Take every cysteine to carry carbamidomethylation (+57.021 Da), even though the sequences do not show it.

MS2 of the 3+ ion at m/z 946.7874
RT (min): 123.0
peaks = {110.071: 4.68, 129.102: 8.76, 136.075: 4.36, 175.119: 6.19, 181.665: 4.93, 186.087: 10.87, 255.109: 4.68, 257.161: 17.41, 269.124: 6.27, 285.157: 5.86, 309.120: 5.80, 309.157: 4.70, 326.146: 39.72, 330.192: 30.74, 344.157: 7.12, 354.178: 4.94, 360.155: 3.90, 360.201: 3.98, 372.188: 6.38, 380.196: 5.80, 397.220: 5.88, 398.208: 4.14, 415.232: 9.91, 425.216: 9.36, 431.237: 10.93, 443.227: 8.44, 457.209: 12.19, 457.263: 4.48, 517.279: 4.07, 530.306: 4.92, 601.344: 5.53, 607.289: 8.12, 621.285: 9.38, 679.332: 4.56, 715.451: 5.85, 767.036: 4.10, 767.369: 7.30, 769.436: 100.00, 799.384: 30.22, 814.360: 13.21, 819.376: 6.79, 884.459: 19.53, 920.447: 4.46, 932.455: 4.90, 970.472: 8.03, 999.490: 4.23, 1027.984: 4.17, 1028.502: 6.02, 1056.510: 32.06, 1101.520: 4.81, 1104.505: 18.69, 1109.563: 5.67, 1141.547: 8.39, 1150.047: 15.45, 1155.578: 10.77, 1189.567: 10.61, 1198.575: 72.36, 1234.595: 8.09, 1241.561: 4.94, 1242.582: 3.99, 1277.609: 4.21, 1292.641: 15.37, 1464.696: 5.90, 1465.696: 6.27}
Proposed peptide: AGGVSAPPFDTFNLGDHVGDDPAAVAANR
Chance of being right: 99%
PTMs: none | Formula: C123H184N36O42 | Explained intensity: 60% | Backbone bonds with an ion: 20 of 28 | Organism: Mycobacterium tuberculosis
Fragment annotation: 110.071 imm(H), 175.119 y1, 186.087 b3, 257.161 a4, 285.157 b4, 354.178 b5-H2O, 360.155 PFD internal, 360.201 y3, 372.188 b5, 415.232 a6, 425.216 b6-H2O, 431.237 y4, 443.227 b6, 457.209 PPFD internal, 530.306 y5, 601.344 y6, 769.436 y8, 884.459 y9, 920.447 b19++, 970.472 y19++, 999.490 y10, 1027.984 y20++, 1056.510 y11, 1101.520 y21++, 1150.047 y22++, 1155.578 y12, 1189.567 y23-H2O++, 1198.575 y23++, 1277.609 y25++, 1292.641 y13, 1464.696 y15, 1465.696 y15 isotope

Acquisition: The sample comes from Mycobacterium tuberculosis H37Rv. The protease here was trypsin. MS used: Orbitrap Eclipse.